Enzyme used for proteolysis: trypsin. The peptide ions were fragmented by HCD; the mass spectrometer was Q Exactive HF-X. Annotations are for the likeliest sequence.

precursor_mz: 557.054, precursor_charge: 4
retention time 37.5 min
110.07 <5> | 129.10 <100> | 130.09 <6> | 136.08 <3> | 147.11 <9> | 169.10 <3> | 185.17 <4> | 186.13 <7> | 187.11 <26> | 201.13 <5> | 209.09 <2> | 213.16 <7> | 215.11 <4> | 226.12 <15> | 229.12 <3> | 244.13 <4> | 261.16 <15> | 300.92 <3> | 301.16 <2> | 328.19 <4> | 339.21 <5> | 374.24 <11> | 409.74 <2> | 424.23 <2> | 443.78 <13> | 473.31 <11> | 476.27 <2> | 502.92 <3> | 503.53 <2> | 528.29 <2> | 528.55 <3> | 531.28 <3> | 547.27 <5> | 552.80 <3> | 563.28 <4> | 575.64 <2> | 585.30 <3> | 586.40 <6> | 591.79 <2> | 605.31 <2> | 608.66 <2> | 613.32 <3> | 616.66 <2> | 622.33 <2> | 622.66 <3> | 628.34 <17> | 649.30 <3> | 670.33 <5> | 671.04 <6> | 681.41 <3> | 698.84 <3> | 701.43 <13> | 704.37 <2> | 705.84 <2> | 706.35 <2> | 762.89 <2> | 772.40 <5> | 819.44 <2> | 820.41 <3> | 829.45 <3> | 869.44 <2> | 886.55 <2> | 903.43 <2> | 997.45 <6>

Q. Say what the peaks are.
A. 147.11 [y1], 261.16 [y2], 374.24 [y3], 473.31 [y4], 586.40 [y5], 701.43 [y6], 886.55 [y8], 443.78 [y8²⁺], 704.37 [y12²⁺], 829.45 [y14²⁺], 628.34 [y16³⁺], 671.04 [y17³⁺], 503.53 [y17⁴⁺], 215.11 [b2], 681.41 [b6], 409.74 [b7²⁺], 531.28 [b9²⁺], 670.33 [b11²⁺], 698.84 [b12²⁺], 762.89 [b13²⁺], 547.27 [b14³⁺], 129.10 [y1-H2O], 130.09 [y1-NH3], 244.13 [y2-NH3], 187.11 [a2], 552.80 [parent-NH3⁴⁺], 185.17 [int. IV-CO], 186.13 [int. GK], 201.13 [int. DI-CO], 213.16 [int. IV], 226.12 [int. PQ], 229.12 [int. DI], 301.16 [int. DGK], 328.19 [int. DIV], 339.21 [int. PQI], 476.27 [int. PQIH], 605.31 [int. PQIHE], 110.07 [imm H], 136.08 [imm Y]

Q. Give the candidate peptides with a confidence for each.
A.
* DVKPQIHENYDGKDIVLNK - 0.99